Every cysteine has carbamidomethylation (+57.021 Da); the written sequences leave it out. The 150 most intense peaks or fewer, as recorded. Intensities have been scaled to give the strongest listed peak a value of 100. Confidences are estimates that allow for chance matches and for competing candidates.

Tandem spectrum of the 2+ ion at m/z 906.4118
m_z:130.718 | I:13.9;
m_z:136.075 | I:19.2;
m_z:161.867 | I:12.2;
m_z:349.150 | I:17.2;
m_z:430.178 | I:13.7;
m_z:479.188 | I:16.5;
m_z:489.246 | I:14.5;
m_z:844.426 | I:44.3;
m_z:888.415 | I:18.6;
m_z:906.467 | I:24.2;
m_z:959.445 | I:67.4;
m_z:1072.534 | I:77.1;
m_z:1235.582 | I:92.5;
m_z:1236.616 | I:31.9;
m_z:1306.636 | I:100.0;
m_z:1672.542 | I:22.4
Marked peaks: 489.246 -> y4 | 844.426 -> y7 +NIQ | 959.445 -> y8 +D | 1072.534 -> y9 +I | 1235.582 -> y10 +Y | 1306.636 -> y11 +A | 349.150 -> internal NYA | 136.075 -> imm. Y
Top candidate: GNGNYAYIDNIQEANR, 90%
Modified residues: none
Precursor mass error: -7.9 ppm
Matched intensity: 74%
Bond coverage: 6 of 15
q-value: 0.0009
Order not shown by the fragments: G1-Y5, N10-Q12, E13-R16

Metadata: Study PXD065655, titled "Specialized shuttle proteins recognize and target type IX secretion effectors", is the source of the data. Sample organism: Flavobacterium johnsoniae. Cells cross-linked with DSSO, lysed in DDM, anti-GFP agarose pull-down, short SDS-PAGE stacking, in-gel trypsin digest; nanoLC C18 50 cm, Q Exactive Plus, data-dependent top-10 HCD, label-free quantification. The digest was prepared with trypsin. The instrument used was Q Exactive Plus. Note that fragments of known charge are reported as if singly charged.